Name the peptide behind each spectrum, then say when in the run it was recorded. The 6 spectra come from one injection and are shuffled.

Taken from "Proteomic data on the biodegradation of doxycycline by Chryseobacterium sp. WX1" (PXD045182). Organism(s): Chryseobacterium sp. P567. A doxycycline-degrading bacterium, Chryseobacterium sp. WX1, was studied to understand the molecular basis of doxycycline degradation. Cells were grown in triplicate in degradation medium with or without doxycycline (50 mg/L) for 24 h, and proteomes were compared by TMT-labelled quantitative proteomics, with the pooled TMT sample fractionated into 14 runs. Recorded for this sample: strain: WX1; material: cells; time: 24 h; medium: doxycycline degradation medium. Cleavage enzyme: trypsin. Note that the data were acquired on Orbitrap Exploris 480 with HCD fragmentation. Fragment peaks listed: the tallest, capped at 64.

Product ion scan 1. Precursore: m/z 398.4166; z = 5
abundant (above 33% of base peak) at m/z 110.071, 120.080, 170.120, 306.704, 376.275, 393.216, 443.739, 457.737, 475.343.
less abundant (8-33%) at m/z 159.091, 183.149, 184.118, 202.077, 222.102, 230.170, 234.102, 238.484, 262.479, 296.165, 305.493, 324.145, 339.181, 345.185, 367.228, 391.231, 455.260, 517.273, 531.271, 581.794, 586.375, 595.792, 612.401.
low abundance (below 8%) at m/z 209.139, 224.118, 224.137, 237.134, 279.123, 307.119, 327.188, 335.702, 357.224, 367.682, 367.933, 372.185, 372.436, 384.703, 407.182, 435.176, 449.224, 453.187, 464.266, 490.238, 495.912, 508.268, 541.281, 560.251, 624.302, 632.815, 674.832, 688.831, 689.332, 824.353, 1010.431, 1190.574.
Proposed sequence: (+229.16)-HFRDEFEWHVK(+229.16), probability 0.99
Fragment assignments: y(1) 376.275; y(2) 475.343; y(3) 612.401; y(3)²⁺ 306.704; y(5)²⁺ 464.266; y(10)³⁺ 541.281; b(1) 367.228; b(1)²⁺ 184.118; b(3)²⁺ 335.702; b(3)³⁺ 224.137; b(4)²⁺ 393.216; b(4)³⁺ 262.479; b(5)²⁺ 457.737; b(5)³⁺ 305.493; b(6)²⁺ 531.271; b(7) 1190.574; b(7)²⁺ 595.792; b(8)²⁺ 688.831; y(4)-NH3²⁺ 391.231; y(5)-H2O²⁺ 455.260; b(3)-NH3²⁺ 327.188; b(4)-NH3²⁺ 384.703; b(5)-NH3²⁺ 449.224; HV-CO internal 209.139; HV internal 237.134; WH internal 324.145; EWH-H2O internal 435.176; EWH internal 453.187; imm. H 110.071; imm. F 120.080; imm. W 159.091; intact tag 230.170; b(8)²⁺ M+1 689.332
Elution time: 28.2 minutes

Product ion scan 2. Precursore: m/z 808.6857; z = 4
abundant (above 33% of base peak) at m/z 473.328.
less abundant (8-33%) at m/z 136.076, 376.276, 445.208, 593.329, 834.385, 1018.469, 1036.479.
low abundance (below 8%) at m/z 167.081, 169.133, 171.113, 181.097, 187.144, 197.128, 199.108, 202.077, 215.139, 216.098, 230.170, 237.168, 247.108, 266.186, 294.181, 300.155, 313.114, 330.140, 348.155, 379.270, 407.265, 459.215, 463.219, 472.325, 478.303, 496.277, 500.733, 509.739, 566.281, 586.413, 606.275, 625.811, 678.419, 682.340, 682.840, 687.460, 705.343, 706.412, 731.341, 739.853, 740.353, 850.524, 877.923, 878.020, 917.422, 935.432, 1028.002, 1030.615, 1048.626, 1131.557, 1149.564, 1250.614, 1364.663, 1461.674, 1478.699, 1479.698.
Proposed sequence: (+229.16)-TC(+57.02)DVETTITNNPPVIADLPTYTIPK(+229.16), probability 0.99
Fragment assignments: y(1) 376.276; y(2) 473.328; y(2)²⁺ 237.168; y(3) 586.413; y(4) 687.460; y(5) 850.524; y(7) 1048.626; b(3) 606.275; b(4) 705.343; b(5) 834.385; b(6) 935.432; b(7) 1036.479; b(8) 1149.564; b(9) 1250.614; b(10) 1364.663; b(11) 1478.699; y(7)-H2O 1030.615; b(6)-H2O 917.422; b(7)-H2O 1018.469; b(8)-H2O 1131.557; b(11)-NH3 1461.674; PV-CO internal 169.133; PT-CO internal 171.113; PT-H2O internal 181.097; TI-CO internal 187.144; PV internal 197.128; PT internal 199.108; TI internal 215.139; TN internal 216.098; PPV internal 294.181; IAD internal 300.155; TNN internal 330.140; PPVI internal 407.265; PTYT internal 463.219; PPVIA internal 478.303; PVIAD internal 496.277; PPVIAD internal 593.329; imm. Y 136.076; intact tag 230.170; b(11) M+1 1479.698
Elution time: 41.7 minutes

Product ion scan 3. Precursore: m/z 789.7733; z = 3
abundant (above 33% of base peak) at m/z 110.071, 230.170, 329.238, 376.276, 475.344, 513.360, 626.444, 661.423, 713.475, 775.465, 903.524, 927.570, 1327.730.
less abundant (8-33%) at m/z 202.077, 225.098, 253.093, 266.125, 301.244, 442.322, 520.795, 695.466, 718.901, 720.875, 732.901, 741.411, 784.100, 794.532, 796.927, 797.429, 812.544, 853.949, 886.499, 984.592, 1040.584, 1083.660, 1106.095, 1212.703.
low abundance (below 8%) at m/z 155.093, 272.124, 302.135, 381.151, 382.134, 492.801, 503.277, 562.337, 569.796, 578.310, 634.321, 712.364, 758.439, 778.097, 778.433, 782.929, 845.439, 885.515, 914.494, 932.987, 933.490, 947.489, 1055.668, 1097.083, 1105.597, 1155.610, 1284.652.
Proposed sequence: (+229.16)-VIALSVDGVEDHQNWVK(+229.16), probability 0.99
Fragment assignments: y(1) 376.276; y(2) 475.344; y(3) 661.423; y(4) 775.465; y(5) 903.524; y(6) 1040.584; y(6)²⁺ 520.795; y(7) 1155.610; y(7)²⁺ 578.310; y(8) 1284.652; y(10)²⁺ 720.875; b(1) 329.238; b(2) 442.322; b(3) 513.360; b(4) 626.444; b(5) 713.475; b(6) 812.544; b(7) 927.570; b(8) 984.592; b(9) 1083.660; b(10) 1212.703; b(11) 1327.730; b(12)²⁺ 732.901; b(13)²⁺ 796.927; b(14)²⁺ 853.949; y(4)-NH3 758.439; y(5)-NH3 886.499; y(7)-NH3²⁺ 569.796; y(8)-NH3²⁺ 634.321; y(10)-NH3²⁺ 712.364; b(5)-H2O 695.466; b(6)-H2O 794.532; b(14)-NH3²⁺ 845.439; a(1) 301.244; a(9) 1055.668; precursor-NH3³⁺ 784.100; DH-CO internal 225.098; DH internal 253.093; HQ internal 266.125; VDG internal 272.124; SVD internal 302.135; DHQ internal 381.151; EDH internal 382.134; imm. H 110.071; intact tag 230.170; b(13)²⁺ M+1 797.429
Elution time: 37.3 minutes

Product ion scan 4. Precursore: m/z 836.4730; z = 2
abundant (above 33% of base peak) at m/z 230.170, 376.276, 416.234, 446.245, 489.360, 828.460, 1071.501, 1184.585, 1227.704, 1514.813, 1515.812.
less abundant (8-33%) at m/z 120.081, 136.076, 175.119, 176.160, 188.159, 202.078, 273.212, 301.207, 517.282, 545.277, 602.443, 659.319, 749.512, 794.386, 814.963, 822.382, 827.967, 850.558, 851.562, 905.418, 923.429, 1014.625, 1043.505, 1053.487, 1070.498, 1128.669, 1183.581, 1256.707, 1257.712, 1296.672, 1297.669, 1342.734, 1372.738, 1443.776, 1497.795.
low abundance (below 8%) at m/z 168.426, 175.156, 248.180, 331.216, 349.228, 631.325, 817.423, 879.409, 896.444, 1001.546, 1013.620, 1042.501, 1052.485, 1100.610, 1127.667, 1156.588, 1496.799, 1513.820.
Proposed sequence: (+229.16)-ADENYTFIIK(+229.16), probability 0.99
Fragment assignments: y(1) 376.276; y(2) 489.360; y(3) 602.443; y(4) 749.512; y(5) 850.558; y(6) 1013.620; y(7) 1127.667; y(8) 1256.707; b(1) 301.207; b(2) 416.234; b(3) 545.277; b(4) 659.319; b(5) 822.382; b(6) 923.429; b(7) 1070.498; b(8) 1183.581; b(9) 1296.672; b(6)-H2O 905.418; b(7)-H2O 1052.485; a(1) 273.212; a(3) 517.282; a(4) 631.325; a(5) 794.386; a(7) 1042.501; imm. F 120.081; imm. Y 136.076; intact tag 230.170
Elution time: 36.1 minutes

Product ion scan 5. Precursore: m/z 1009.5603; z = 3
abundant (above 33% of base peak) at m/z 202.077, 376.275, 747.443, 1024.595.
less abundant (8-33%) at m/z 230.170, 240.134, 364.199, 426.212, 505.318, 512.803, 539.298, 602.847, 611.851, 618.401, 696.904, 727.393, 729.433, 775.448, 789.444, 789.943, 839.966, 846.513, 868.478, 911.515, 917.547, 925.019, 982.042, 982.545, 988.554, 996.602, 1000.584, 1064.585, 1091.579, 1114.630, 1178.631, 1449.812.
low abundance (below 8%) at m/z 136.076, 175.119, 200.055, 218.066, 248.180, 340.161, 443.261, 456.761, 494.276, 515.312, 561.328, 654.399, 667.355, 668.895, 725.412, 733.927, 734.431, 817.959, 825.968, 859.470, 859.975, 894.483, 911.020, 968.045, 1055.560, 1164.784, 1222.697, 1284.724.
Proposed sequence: (+229.16)-ERPDALLPTLGGQTGLNM(+15.99)AVELEK(+229.16), probability 0.99
Fragment assignments: y(1) 376.275; y(2) 505.318; y(3) 618.401; y(4) 747.443; y(5) 846.513; y(6) 917.547; y(7) 1064.585; y(8) 1178.631; b(2) 515.312; b(4) 727.393; b(4)²⁺ 364.199; b(6) 911.515; b(7) 1024.595; b(7)²⁺ 512.803; b(8)²⁺ 561.328; b(9) 1222.697; b(9)²⁺ 611.851; b(11)²⁺ 696.904; b(12) 1449.812; b(12)²⁺ 725.412; b(13)²⁺ 789.444; b(14)²⁺ 839.966; b(15)²⁺ 868.478; b(16)²⁺ 925.019; b(17)²⁺ 982.042; b(18)²⁺ 1055.560; y(4)-H2O 729.433; y(7)-CH4SO 1000.584; y(8)-CH4SO 1114.630; y(10)-CH4SO 1284.724; b(6)-NH3 894.483; b(9)-H2O²⁺ 602.847; b(15)-H2O²⁺ 859.470; a(7) 996.602; intact tag 230.170; b(13)²⁺ M+1 789.943; b(15)-H2O²⁺ M+1 859.975; b(17)²⁺ M+1 982.545
Elution time: 38.6 minutes

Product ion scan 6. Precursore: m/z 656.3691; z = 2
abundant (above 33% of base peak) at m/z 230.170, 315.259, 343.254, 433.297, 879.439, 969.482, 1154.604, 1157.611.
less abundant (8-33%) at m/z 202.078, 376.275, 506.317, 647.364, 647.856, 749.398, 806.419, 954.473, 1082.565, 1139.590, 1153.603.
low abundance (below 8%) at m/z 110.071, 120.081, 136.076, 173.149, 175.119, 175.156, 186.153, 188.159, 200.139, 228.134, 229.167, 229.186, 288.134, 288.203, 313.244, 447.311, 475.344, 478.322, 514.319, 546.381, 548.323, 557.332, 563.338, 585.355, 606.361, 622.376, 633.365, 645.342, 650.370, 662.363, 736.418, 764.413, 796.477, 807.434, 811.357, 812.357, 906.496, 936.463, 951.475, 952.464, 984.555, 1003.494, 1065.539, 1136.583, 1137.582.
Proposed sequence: (+229.16)-IYGSNDGK(+229.16), probability 0.99
Fragment assignments: y(1) 376.275; y(2) 433.297; y(3) 548.323; y(4) 662.363; y(5) 749.398; y(6) 806.419; y(7) 969.482; b(1) 343.254; b(2) 506.317; b(3) 563.338; b(4) 650.370; b(5) 764.413; b(6) 879.439; b(7) 936.463; y(4)-NH3 645.342; y(7)-H2O 951.475; y(7)-NH3 952.464; a(1) 315.259; a(2) 478.322; a(4) 622.376; a(5) 736.418; precursor-H2O²⁺ 647.364; precursor-NH3²⁺ 647.856; imm. Y 136.076; intact tag 230.170
Elution time: 19.9 minutes